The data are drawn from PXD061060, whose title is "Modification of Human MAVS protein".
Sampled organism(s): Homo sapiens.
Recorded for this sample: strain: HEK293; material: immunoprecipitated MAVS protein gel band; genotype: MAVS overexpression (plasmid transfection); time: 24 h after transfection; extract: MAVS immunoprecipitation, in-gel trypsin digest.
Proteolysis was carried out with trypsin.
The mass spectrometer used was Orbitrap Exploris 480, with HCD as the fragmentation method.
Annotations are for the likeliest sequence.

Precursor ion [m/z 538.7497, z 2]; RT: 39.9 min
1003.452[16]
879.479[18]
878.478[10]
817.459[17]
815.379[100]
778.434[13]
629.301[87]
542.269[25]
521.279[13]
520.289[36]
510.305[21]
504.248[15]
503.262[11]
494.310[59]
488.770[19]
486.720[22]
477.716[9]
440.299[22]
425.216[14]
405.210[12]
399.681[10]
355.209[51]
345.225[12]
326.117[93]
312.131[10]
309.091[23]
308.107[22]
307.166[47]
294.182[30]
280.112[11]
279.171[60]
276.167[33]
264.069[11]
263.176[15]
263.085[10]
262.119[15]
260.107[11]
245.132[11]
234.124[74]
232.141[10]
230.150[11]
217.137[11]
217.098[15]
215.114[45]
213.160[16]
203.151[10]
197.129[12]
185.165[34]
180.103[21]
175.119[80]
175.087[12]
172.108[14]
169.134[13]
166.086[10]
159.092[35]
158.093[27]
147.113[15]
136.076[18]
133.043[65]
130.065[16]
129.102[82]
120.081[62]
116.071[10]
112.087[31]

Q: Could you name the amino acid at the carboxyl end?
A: Arginine, i.e. R.

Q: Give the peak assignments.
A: 175.119 -> y1 +R; 276.167 -> y2 +T; 405.210 -> y3 +E; 542.269 -> y4 +H; 629.301 -> y5 +S; 815.379 -> y6 +W; 262.119 -> b2 +NF; 158.093 -> y1-NH3; 399.681 -> y6-NH3²⁺; 234.124 -> a2; 112.087 -> R-NH3 immonium; 120.081 -> F immonium; 159.092 -> W immonium

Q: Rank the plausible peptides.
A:
1) NFWSHETR, confident

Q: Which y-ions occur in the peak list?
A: y1, y2, y3, y4, y5 and y6.

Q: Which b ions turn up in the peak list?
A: b2.